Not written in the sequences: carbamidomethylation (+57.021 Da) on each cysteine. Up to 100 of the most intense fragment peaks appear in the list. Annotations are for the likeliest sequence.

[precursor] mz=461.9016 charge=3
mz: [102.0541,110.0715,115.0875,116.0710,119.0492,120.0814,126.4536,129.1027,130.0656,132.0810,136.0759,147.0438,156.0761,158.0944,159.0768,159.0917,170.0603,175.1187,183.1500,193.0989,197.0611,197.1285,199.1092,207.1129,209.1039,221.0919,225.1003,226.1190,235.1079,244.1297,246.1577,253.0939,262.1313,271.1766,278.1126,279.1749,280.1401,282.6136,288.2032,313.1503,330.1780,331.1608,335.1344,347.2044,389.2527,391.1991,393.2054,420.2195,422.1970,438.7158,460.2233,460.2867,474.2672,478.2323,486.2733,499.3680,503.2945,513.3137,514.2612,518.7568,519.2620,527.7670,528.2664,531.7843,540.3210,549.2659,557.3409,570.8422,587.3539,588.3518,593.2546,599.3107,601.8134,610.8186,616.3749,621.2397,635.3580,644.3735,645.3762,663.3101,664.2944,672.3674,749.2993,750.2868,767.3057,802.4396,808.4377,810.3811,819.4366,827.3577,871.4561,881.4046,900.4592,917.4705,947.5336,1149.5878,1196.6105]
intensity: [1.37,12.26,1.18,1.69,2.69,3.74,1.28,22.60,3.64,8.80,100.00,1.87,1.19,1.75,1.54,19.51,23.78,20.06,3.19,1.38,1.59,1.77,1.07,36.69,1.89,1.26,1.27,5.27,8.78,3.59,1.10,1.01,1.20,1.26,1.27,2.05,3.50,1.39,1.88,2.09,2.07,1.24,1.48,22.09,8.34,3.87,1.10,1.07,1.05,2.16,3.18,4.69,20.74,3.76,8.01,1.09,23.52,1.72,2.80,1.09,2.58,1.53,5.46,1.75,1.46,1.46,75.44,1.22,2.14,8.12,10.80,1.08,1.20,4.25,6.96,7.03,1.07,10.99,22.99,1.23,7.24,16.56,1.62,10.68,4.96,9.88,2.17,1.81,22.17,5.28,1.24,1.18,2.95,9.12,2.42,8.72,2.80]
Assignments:
120.0814 → immonium F
136.0759 → immonium Y
158.0944 → y1-NH3
159.0768 → internal-AS
175.1187 → y1
207.1129 → a2
235.1079 → b2
244.1297 → internal-DK
246.1577 → y2
279.1749 → y5++
313.1503 → internal-SDK-H2O
330.1780 → y3-NH3
331.1608 → internal-SDK
347.2044 → y3
391.1991 → internal-DKF
460.2867 → y4
474.2672 → y8++
478.2323 → internal-SDKF
531.7843 → y9++
540.3210 → y5-NH3
557.3409 → y5
601.8134 → y11-H2O++
610.8186 → y11++
672.3674 → y6
819.4366 → y7
827.3577 → b7
947.5336 → y8
1149.5878 → y10
Proposed peptide: YASDKFDPITAR
Match probability: 0.99
Chemical formula: C62H94N16O20 | Monoisotopic mass: 1382.6830 Da | Intensity explained: 54% | Backbone bonds with an ion: 11 of 11 | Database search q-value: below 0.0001 | From protein: mRNA 3'-end-processing protein RNA14 (SMACR_08606, A0A8S8ZT32) | Observed mass: 1382.683 Da | Order not fixed by the main ion series: none

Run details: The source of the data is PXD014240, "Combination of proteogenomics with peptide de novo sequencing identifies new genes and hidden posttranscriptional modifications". Species sampled: Sordaria macrospora. Recorded for this sample: strain: R19027 (wild type); genotype: wild type; genome: PRJNA391581; material: mycelium; time: 7 days; medium: BMM liquid medium; method: trypsin digestion, pH 8. Enzyme used for proteolysis: trypsin.